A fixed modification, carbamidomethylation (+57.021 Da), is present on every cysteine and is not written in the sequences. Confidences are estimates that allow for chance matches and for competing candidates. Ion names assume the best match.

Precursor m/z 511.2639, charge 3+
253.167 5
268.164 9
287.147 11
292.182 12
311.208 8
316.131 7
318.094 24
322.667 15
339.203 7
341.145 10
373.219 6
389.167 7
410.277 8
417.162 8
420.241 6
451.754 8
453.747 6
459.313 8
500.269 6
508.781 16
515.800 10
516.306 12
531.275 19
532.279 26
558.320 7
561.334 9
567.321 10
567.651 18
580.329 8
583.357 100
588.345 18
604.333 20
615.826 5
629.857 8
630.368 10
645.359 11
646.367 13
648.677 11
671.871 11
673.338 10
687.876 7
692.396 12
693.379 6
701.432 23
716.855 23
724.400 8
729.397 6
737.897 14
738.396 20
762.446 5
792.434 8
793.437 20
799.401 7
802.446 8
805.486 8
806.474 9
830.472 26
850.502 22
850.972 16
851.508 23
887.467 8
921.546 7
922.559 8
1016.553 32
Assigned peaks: int(SDD) = 318.094, a_4 = 389.167, b_4 = 417.162, y_8-NH3^2 = 500.269, y_8^2 = 508.781, y_9^2 = 558.320, y_5 = 588.345, y_10^2 = 615.826, y_11^2 = 673.338, y_6 = 701.432, y_12^2 = 716.855, y_7 = 830.472, y_8 = 1016.553
Top candidate: VSDDVWEIEGVKR [99%]
Calculated mass: 1530.7678 Da | Error: +1.3 ppm | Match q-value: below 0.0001 | Source protein: Acyl-CoA dehydrogenase (HNV28_21140, A0A7Y4ILI0) | Position in protein: 186-198

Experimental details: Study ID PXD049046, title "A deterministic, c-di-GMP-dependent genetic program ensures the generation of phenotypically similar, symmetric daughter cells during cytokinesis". Derived from Myxococcus xanthus. Recorded for this sample: material: cells; treatment: biotin 100 µM and cephalexin 35 µg/ml; time: 4 h; medium: 1% CTT liquid medium; extract: streptavidin enrichment of biotinylated proteins, on-bead tryptic digest. Digestion of the proteins employed trypsin. The peptide ions were fragmented by HCD; the mass spectrometer was Orbitrap Exploris 480.